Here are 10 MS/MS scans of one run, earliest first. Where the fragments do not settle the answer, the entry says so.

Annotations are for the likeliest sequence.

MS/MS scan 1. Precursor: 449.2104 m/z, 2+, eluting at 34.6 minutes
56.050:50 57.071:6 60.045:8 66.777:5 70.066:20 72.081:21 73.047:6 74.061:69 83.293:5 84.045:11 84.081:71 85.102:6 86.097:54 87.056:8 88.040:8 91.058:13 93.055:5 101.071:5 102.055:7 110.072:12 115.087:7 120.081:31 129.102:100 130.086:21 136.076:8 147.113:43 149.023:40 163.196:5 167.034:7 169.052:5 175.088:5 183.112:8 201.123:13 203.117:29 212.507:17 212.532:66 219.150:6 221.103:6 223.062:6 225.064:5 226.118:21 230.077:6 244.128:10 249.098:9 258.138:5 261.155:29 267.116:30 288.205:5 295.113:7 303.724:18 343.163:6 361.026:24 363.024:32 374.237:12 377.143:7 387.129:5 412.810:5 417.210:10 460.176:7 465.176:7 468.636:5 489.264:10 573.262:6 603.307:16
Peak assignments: y1 +K = 147.113; y2 +N = 261.155; y3 +L = 374.237; y4 +D = 489.264; y5 +N = 603.307; b2 +M[Oxidation]F = 295.113; y1-H2O = 129.102; y1-NH3 = 130.086; y2-NH3 = 244.128; b5-CH4SO = 573.262; a2 = 267.116; precursor-CH4SO++ = 417.210; internal-NDL = 343.163; internal-FND = 377.143; immonium K-NH3 = 84.081; immonium L/I = 86.097; immonium N = 87.056; immonium D = 88.040; immonium F = 120.081
Possible sequences:
1. M[Oxidation]FNDLNK (99%)
Chemical formula: C38H60N10O13S | Observed mass: 896.406 Da

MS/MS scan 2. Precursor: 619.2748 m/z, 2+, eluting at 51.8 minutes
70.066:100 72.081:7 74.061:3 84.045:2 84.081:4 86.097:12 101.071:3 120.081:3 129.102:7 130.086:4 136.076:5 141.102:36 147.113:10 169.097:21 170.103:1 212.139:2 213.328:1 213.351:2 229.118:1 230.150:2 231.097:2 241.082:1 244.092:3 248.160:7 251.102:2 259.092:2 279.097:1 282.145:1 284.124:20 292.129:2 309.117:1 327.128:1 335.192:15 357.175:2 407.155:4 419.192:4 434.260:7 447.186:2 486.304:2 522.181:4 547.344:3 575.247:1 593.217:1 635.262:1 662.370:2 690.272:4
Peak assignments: b2 +EE = 259.092; b2-H2O = 241.082; a2 = 231.097; immonium T = 74.061; immonium E-H2O = 84.045; immonium L/I = 86.097; immonium F = 120.081
Possible sequences:
1. EEIFDTM[Oxidation]SHI (60%)
Observed mass: 1236.535 Da

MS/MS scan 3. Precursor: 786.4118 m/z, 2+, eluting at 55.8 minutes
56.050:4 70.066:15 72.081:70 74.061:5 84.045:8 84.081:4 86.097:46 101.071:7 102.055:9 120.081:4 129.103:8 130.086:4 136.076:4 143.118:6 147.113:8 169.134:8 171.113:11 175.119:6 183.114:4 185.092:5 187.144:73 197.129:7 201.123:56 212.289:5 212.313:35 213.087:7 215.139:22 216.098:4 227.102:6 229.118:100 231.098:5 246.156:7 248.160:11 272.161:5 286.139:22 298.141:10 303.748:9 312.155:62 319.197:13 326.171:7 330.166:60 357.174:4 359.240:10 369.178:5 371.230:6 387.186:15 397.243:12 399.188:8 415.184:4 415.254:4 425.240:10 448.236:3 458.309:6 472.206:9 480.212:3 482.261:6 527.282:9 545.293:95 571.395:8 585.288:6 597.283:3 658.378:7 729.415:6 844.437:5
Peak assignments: y1 +K = 147.113; y2 +T = 248.160; y3 +A = 319.197; y4 +E = 448.236; y5 +P = 545.293; y6 +L = 658.378; y7 +A = 729.415; y8 +D = 844.437; b2 +VE = 229.118; b3 +T = 330.166; y1-H2O = 129.103; y1-NH3 = 130.086; y5-H2O = 527.282; b3-H2O = 312.155; b4-H2O = 425.240; b5-H2O = 482.261; b6-H2O = 597.283; a2 = 201.123; internal-IG-CO = 143.118; internal-IG = 171.113; internal-TI-CO = 187.144; internal-TI-H2O = 197.129; internal-ET-H2O = 213.087; internal-TI = 215.139; internal-PE = 227.102; internal-ET = 231.098; internal-TIG = 272.161; internal-IGD = 286.139; internal-PEA = 298.141; internal-TIGD = 387.186; internal-PEAT = 399.188; internal-DIDA = 415.184; immonium P = 70.066; immonium V = 72.081; immonium T = 74.061; immonium E-H2O = 84.045; immonium K-NH3 = 84.081; immonium L/I = 86.097; immonium E = 102.055
Possible sequences:
1. VETIGDIDALPEATK (99%)
Chemical formula: C68H114N16O26 | Observed mass: 1570.809 Da

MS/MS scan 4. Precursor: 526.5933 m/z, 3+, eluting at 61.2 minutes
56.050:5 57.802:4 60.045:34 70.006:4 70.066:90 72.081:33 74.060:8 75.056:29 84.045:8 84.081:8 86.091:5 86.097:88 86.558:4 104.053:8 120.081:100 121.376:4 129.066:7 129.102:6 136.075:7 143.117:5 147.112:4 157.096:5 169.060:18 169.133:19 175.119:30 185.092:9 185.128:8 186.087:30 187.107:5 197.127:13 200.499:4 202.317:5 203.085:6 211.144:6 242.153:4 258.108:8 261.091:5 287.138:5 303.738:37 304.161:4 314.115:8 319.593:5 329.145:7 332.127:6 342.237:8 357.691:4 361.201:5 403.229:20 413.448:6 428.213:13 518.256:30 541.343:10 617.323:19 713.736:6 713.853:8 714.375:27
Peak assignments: y1 +R = 175.119; y2 +E = 304.161; y3 +V = 403.229; y4 +D = 518.256; y5 +V = 617.323; y6 +P = 714.375; y6++ = 357.691; b2 +GQ = 186.087; b2-NH3 = 169.060; internal-SP-CO = 157.096; internal-PV-CO = 169.133; internal-SP = 185.092; internal-AL = 185.128; internal-PV = 197.127; internal-MA = 203.085; internal-QE = 258.108; internal-EM = 261.091; internal-EMA-H2O = 314.115; internal-EMA = 332.127; immonium S = 60.045; immonium P = 70.066; immonium V = 72.081; immonium E-H2O = 84.045; immonium L/I = 86.097; immonium M = 104.053; immonium F = 120.081
Possible sequences:
1. GQEMALFSPVDVER (99%)
Chemical formula: C68H108N18O23S | Observed mass: 1576.758 Da

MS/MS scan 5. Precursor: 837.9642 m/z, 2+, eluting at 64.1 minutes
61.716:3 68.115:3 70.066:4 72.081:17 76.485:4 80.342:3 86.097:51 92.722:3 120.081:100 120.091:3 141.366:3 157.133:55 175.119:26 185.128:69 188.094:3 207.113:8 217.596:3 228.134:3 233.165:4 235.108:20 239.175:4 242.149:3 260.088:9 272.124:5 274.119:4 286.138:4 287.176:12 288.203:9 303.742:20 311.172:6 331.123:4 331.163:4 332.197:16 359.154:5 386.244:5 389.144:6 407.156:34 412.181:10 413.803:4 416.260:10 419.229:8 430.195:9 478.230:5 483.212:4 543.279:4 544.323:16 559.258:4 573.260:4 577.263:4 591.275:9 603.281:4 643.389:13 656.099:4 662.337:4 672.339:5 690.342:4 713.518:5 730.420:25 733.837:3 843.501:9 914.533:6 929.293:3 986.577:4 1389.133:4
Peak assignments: y1 +R = 175.119; y2 +I = 288.203; y3 +Q = 416.260; y4 +Q = 544.323; y5 +V = 643.389; y6 +S = 730.420; y7 +L = 843.501; y8 +A = 914.533; b2 +AL = 185.128; b3 +F = 332.197; b4 +S = 419.229; b6 +GD = 591.275; b7 +V = 690.342; b7-H2O = 672.339; a2 = 157.133; internal-FS-CO = 207.113; internal-VQ = 228.134; internal-FS = 235.108; internal-QI = 242.149; internal-SGD = 260.088; internal-GDV = 272.124; internal-DVA = 286.138; internal-SGDV = 359.154; internal-FSGD = 407.156; immonium V = 72.081; immonium L/I = 86.097; immonium F = 120.081
Possible sequences:
1. ALFSGDVAALSVQQIR (99%)
Chemical formula: C74H123N21O23 | Observed mass: 1673.914 Da

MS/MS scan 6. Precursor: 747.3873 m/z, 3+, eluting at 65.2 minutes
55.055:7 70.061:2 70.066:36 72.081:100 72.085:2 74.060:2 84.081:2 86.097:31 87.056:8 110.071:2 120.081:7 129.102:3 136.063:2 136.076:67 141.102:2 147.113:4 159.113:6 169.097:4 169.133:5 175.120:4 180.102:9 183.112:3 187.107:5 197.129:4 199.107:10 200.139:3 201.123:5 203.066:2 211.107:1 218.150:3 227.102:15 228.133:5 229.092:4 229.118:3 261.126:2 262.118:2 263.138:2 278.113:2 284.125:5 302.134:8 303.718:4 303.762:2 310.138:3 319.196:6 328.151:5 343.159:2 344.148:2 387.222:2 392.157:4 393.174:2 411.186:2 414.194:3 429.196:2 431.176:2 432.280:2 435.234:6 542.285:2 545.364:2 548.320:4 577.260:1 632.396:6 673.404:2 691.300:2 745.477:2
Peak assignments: y1 +K = 147.113; y1++ = 74.060; y2 +A = 218.150; y3 +T = 319.196; y4 +I = 432.280; y5 +L = 545.364; y6 +S = 632.396; y7 +I = 745.477; b2 +LN = 228.133; b3 +D = 343.159; b4 +A = 414.194; b5 +Y = 577.260; b6 +N = 691.300; y1-H2O = 129.102; y2-NH3 = 201.123; b2-NH3 = 211.107; a2 = 200.139; internal-VP-CO = 169.133; internal-VP = 197.129; internal-PE-CO = 199.107; internal-PE = 227.102; internal-NN = 229.092; internal-YV = 263.138; internal-YN = 278.113; internal-PET-H2O = 310.138; internal-PET = 328.151; internal-YNN = 392.157; internal-PETT = 429.196; immonium P = 70.066; immonium V = 72.081; immonium K-NH3 = 84.081; immonium L/I = 86.097; immonium N = 87.056; immonium Y = 136.076
Possible sequences:
1. LNDAYNNYVPETTISLITAK (99%)
Chemical formula: C100H158N24O34 | Observed mass: 2239.140 Da

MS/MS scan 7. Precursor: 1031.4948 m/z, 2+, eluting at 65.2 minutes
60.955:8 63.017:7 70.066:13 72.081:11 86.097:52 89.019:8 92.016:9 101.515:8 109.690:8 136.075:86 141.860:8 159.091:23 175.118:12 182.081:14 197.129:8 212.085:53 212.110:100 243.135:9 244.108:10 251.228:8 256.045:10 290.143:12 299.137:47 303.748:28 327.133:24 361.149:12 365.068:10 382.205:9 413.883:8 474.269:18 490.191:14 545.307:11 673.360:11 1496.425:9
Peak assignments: y1 +R = 175.118; y2 +D = 290.143; y4 +AI = 474.269; y5 +A = 545.307; y6 +Q = 673.360; b2 +YY = 327.133; a2 = 299.137; immonium V = 72.081; immonium L/I = 86.097; immonium Y = 136.075
Possible sequences:
1. YYGGTEYVDIVEQAAIDR (90%)
Chemical formula: C92H136N22O32 | Observed mass: 2060.975 Da

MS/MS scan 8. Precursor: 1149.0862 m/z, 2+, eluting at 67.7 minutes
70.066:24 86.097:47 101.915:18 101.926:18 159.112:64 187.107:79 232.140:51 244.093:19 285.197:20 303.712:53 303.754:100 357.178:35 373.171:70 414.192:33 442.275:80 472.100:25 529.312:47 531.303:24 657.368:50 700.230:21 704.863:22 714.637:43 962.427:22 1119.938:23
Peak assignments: y2 +GR = 232.140; y4 +PI = 442.275; y5 +S = 529.312; y6 +Q = 657.368; b2 +SV = 187.107; b4 +EG = 373.171; a2 = 159.112; internal-EN = 244.093; internal-IEN = 357.178; immonium P = 70.066; immonium L/I = 86.097
Possible sequences:
1. SVEGIENLEQVVDIDQSPIGR (90%)
Chemical formula: C97H161N27O37 | Observed mass: 2296.158 Da

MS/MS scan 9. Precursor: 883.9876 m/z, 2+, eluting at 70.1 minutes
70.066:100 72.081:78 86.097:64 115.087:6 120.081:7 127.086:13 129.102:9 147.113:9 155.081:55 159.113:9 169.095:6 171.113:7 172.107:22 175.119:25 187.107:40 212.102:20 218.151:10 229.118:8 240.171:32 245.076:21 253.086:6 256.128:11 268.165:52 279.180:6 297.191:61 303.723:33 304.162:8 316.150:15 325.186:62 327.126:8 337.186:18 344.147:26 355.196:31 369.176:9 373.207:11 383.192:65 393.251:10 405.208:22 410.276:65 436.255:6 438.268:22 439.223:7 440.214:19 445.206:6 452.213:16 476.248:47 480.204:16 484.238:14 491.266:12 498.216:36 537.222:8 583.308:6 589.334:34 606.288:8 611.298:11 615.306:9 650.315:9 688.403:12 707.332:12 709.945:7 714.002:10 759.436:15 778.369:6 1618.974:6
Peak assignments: y1 +R = 175.119; y2 +E = 304.162; y3 +T = 405.208; y4 +A = 476.248; y5 +I = 589.334; y6 +V = 688.403; y7 +A = 759.436; b2 +LG = 171.113; b3 +P = 268.165; b4 +G = 325.186; b5 +I = 438.268; b7-H2O = 650.315; a3 = 240.171; a4 = 297.191; a5 = 410.276; internal-GP-CO = 127.086; internal-GP = 155.081; internal-GPG = 212.102; internal-ID = 229.118; internal-IDD = 344.147; internal-PGID = 383.192; internal-PGIDD = 498.216; immonium P = 70.066; immonium V = 72.081; immonium L/I = 86.097
Possible sequences:
1. LGPGIDDLGGLAVIATER (99%)
Chemical formula: C77H131N21O26 | Observed mass: 1765.961 Da

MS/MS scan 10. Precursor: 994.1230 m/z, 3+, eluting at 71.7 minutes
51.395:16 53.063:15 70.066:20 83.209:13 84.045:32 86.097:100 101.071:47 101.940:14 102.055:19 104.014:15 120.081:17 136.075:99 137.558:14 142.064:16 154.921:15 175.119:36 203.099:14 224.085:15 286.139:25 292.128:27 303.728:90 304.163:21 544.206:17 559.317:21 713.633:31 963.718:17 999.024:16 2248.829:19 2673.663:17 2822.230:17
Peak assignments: y1 +R = 175.119; y2 +E = 304.163; y5 +AAL = 559.317; b3 +GDL = 286.139; b5-NH3 = 544.206; internal-YQ = 292.128; immonium E-H2O = 84.045; immonium L/I = 86.097; immonium Q = 101.071; immonium E = 102.055; immonium F = 120.081; immonium Y = 136.075
Possible sequences:
1. GDLQM[Oxidation]LGATTFDEYQQYIESDAALER (60%)
Observed mass: 2979.347 Da

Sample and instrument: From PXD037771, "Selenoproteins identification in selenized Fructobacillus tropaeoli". Taxon: Fructobacillus tropaeoli. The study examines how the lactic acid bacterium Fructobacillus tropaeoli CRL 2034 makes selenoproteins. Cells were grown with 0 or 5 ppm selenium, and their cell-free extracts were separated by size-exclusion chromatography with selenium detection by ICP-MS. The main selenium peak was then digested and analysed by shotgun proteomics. The sample: strain: CRL 2034; material: cell-free extract; medium: MRSf; time: 24 h growth; extract: size-exclusion chromatography selenium peak fraction, trypsin digest. The digesting enzyme was trypsin. How were the spectra acquired? On Q Exactive HF, using HCD.